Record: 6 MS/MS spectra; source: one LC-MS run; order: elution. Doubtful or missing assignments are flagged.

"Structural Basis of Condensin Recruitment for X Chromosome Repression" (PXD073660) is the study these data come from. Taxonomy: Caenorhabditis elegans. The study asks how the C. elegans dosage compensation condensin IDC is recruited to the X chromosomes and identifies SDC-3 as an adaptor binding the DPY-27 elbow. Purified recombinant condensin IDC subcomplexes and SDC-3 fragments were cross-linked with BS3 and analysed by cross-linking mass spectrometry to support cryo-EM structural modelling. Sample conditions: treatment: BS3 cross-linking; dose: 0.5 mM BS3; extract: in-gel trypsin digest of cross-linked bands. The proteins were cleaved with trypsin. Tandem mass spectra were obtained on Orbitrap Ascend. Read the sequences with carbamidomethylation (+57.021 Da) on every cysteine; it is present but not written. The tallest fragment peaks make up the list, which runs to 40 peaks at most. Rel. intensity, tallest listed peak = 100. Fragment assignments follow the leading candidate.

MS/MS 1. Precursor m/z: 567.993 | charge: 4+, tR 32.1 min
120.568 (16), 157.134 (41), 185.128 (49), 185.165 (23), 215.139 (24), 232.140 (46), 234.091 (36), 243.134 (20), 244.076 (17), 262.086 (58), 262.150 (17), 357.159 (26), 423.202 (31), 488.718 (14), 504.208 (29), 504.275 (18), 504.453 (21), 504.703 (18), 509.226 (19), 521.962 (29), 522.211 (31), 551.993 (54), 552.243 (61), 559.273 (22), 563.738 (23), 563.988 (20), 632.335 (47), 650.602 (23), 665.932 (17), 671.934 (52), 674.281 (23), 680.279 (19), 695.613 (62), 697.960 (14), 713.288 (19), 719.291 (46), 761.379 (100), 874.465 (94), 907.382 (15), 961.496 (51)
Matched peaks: 157.134 [a2] | 185.128 [b2] | 232.140 [y2] | 423.202 [y7++] | 509.226 [y9++] | 521.962 [y18++++] | 522.211 [y18++++ 13C] | 551.993 [prec-CH4SO++++] | 552.243 [prec-CH4SO++++ 13C] | 563.738 [prec-NH3++++] | 563.988 [prec-NH3++++ 13C] | 671.934 [y17+++] | 695.613 [y18+++] | 719.291 [y19+++]
Candidates: {"LAAPVEVEEM[+15.9949]EGDNNRNDGR, carrying a calcium ion in place of two protons (+37.947 Da) at an undetermined site": "toss-up, 40%"}

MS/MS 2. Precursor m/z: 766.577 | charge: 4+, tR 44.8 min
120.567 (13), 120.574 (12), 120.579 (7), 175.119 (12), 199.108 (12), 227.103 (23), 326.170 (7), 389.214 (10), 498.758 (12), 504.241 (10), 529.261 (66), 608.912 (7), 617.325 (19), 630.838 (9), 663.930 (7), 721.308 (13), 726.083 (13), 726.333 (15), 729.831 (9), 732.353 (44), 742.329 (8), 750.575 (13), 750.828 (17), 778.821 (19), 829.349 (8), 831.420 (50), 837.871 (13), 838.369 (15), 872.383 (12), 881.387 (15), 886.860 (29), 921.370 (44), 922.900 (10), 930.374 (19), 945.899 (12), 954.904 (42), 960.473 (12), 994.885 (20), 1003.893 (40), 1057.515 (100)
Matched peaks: 175.119 [y1] | 199.108 [PE-CO internal] | 227.103 [PE internal] | 326.170 [PEV internal] | 389.214 [y3] | 504.241 [y4] | 529.261 [y9++] | 617.325 [y5] | 721.308 [b12++] | 729.831 [b13-H3PO4++] | 732.353 [y6] | 742.329 [y19+++] | 750.575 [prec-CH4SO++++] | 750.828 [prec-CH4SO++++ 13C] | 778.821 [b13++] | 829.349 [b14++] | 831.420 [y7] | 837.871 [b15-H3PO4++] | 838.369 [b15-H3PO4++ 13C] | 881.387 [b16-H3PO4++] | 886.860 [b15++] | 921.370 [b16-H2O++] | 930.374 [b16++] | 954.904 [b17-H3PO4++] | 994.885 [b17-H2O++] | 1003.893 [b17++] | 1057.515 [y9]
Candidates: {"RALT[+79.9663]SDDDRPYADTDSM[+15.9949]PEVDLDVDR": "toss-up, 50%", "RALTS[+79.9663]DDDRPYADTDSM[+15.9949]PEVDLDVDR": "toss-up, 45%"}
Protein match: Chromosome condensation protein dpy-27 (dpy-27, P48996) | Protein's organism: Caenorhabditis elegans

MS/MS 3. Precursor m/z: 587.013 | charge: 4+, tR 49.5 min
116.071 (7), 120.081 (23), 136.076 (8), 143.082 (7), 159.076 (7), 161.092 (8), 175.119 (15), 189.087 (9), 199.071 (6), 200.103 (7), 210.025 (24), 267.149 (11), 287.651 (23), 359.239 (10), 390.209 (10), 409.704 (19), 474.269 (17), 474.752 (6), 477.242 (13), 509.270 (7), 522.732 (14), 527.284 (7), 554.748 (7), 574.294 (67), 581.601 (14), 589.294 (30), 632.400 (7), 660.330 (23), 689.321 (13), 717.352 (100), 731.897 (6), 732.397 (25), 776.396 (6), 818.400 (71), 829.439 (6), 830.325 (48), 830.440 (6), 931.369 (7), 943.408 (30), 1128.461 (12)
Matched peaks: 161.092 [a2] | 175.119 [y1] | 189.087 [b2] | 287.651 [y5++] | 390.209 [y3] | 477.242 [y4] | 527.284 [b6-H2O] | 574.294 [y5] | 689.321 [y6] | 1128.461 [b11]
Candidates: {"STVGSILDDSELADTQDPSTNR, carrying an aluminium ion in place of three protons (+23.958 Da) at an undetermined site": "toss-up, 40%"}

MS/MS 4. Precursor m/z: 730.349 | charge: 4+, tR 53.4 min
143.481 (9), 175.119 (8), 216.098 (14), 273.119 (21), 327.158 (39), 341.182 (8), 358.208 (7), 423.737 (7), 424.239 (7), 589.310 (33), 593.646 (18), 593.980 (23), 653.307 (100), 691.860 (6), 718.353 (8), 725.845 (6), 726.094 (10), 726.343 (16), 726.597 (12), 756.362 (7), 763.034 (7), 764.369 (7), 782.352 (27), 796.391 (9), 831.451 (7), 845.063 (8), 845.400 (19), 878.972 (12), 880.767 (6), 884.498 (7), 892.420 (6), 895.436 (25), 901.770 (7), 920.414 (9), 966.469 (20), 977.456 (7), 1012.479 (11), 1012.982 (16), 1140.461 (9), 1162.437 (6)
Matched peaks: 175.119 [y1] | 216.098 [b2] | 273.119 [b3] | 327.158 [y5++] | 589.310 [y5-CH4SO] | 653.307 [y5] | 718.353 [y6-CH4SO] | 725.845 [prec-H2O++++] | 726.094 [prec-NH3++++] | 726.343 [prec-NH3++++ 13C] | 726.597 [prec-NH3++++ 13C2] | 782.352 [y6] | 845.063 [y23+++] | 845.400 [y23+++ 13C] | 878.972 [y16++] | 895.436 [y7] | 901.770 [y25+++] | 920.414 [b18++] | 966.469 [y8] | 1012.479 [b20++] | 1012.982 [b20++ 13C] | 1162.437 [b11]
Candidates: {"TNGIMTGGYNDPGNKPALIALEPM[+15.9949]YAR and a potassium ion in place of a proton (+37.956 Da), position not fixed by the fragments": "toss-up, 40%"}

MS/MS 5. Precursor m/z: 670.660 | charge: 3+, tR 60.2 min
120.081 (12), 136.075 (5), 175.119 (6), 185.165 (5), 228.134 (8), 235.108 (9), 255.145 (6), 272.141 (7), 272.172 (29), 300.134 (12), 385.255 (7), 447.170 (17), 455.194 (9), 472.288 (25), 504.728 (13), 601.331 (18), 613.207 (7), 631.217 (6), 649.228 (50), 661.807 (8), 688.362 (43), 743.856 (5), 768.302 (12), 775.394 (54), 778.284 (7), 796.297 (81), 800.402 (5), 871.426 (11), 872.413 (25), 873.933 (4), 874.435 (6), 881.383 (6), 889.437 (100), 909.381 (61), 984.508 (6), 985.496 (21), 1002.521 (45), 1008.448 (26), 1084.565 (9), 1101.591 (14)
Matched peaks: 120.081 [imm. F] | 175.119 [y1] | 228.134 [y4-NH3++] | 255.145 [y2-NH3] | 272.141 [a2] | 272.172 [y2] | 300.134 [b2] | 385.255 [y3] | 447.170 [b3] | 472.288 [y4] | 601.331 [y5] | 631.217 [b5-H2O] | 649.228 [b5] | 688.362 [y6] | 768.302 [a6] | 775.394 [y7] | 778.284 [b6-H2O] | 796.297 [b6] | 871.426 [y8-H2O] | 872.413 [y8-NH3] | 881.383 [a7] | 889.437 [y8] | 909.381 [b7] | 984.508 [y9-H2O] | 985.496 [y9-NH3] | 1002.521 [y9] | 1008.448 [b8] | 1084.565 [y10-NH3] | 1101.591 [y10]
Candidates: {"[+26.0157]-SWM[+15.9949]SDFIVLNSSESLPR": "likely, 80%"}

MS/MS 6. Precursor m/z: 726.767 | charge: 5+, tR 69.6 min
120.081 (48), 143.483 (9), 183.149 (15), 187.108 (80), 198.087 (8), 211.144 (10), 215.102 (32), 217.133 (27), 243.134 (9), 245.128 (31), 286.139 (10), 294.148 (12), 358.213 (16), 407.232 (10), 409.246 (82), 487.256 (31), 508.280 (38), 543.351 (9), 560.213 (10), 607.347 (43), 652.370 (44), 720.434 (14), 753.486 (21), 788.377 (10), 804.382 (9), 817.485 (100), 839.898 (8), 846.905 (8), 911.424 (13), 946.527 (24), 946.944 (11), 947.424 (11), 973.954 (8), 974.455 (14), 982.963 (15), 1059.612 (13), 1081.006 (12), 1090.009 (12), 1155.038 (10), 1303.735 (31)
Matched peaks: 120.081 [imm. F] | 183.149 [PL-CO internal] | 187.108 [a2] | 211.144 [PL internal] | 215.102 [b2] | 217.133 [FP-CO internal] | 243.134 [LE internal] | 245.128 [FP internal] | 286.139 [b3] | 294.148 [y2] | 358.213 [PFI internal] | 407.232 [y3] | 409.246 [y7++] | 487.256 [PFIE internal] | 508.280 [y4] | 543.351 [y5-CH4SO] | 560.213 [b5] | 607.347 [y5] | 652.370 [y11++] | 720.434 [y6] | 753.486 [y7-CH4SO] | 817.485 [y7] | 846.905 [b15++] | 911.424 [b16++] | 946.527 [y8] | 946.944 [b17++] | 973.954 [b18-NH3++] | 974.455 [b18-NH3++ 13C] | 1059.612 [y9] | 1081.006 [b20-H2O++] | 1090.009 [b20++] | 1155.038 [b21-NH3++] | 1303.735 [y11]
Candidates: {"DVANCLFTALSHSYLEAANTFPFIEPLVTLM[+15.9949]K selected as M+1": "near certain, 98%"}
Modified residues: oxidation on M31 | Formula: C166H254N38O49S2 | Protein match: Condensin complex subunit 1 (dpy-28, Q9U2M1) | Protein's organism: Caenorhabditis elegans